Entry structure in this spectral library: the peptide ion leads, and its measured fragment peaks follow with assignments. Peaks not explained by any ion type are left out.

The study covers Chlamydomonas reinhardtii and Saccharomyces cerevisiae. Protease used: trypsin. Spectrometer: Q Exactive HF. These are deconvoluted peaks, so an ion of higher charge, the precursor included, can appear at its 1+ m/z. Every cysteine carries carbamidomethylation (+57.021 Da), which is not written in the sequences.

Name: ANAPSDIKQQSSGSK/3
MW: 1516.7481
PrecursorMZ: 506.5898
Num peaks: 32
129.103 49 y1-H2O
130.087 12 y1-NH3
147.077 14 int(SS-CO)
147.113 22 y1
157.097 5 int(PS-CO)
158.093 12 a2
169.061 19 b2-NH3
175.072 9 int(SS)
185.093 4 int(PS)
186.088 100 b2
234.144 4 y2
240.098 8 b3-NH3
257.124 19 b3
291.169 5 y3
300.120 26 int(PSD)
371.154 4 int(APSD)
413.203 8 int(PSDI)
465.227 10 y5
481.769 5 y9^2
575.281 5 y6-H2O
576.269 5 y6-NH3
593.289 7 y6
622.312 4 y12-H2O^2
703.347 5 y7-H2O
704.320 7 y7-NH3
721.344 21 y7
849.443 28 y8
962.529 6 y9
1077.564 7 y10
1164.585 18 y11
1261.641 52 y12
1332.673 12 y13
ID confidence: firm, 99%

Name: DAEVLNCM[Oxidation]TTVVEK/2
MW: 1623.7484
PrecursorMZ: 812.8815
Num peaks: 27
129.102 18 y1-H2O
130.087 6 y1-NH3
147.113 18 y1
159.077 18 a2
183.113 5 int(TV-H2O)
187.072 55 b2
201.124 9 int(TV)
228.135 7 int(LN)
229.119 6 int(EV)
258.146 13 y2-H2O
276.156 12 y2
288.120 7 a3
300.156 6 int(AEV)
316.114 100 b3
375.224 16 y3
387.190 6 a4
415.183 33 b4
474.296 6 y4
575.334 9 y5
676.386 4 y6
823.423 5 y7
919.452 9 y8-CH4SO
983.453 16 y8
1033.497 21 y9-CH4SO
1097.501 38 y9
1146.583 18 y10-CH4SO
1210.568 29 y10
ID confidence: firm, 99%

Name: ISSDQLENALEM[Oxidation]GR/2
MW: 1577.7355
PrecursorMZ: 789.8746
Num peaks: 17
158.092 16 y1-NH3
173.129 45 a2
175.119 100 y1
201.122 63 b2
232.142 21 y2
315.175 17 y3-CH4SO
379.174 12 y3
508.219 22 y4
621.303 23 y5
675.307 12 y6-NH3
692.340 12 y6
742.385 21 y7-CH4SO
806.381 47 y7
871.432 47 y8-CH4SO
935.434 82 y8
984.507 23 y9-CH4SO
1048.515 39 y9
ID confidence: firm, 99%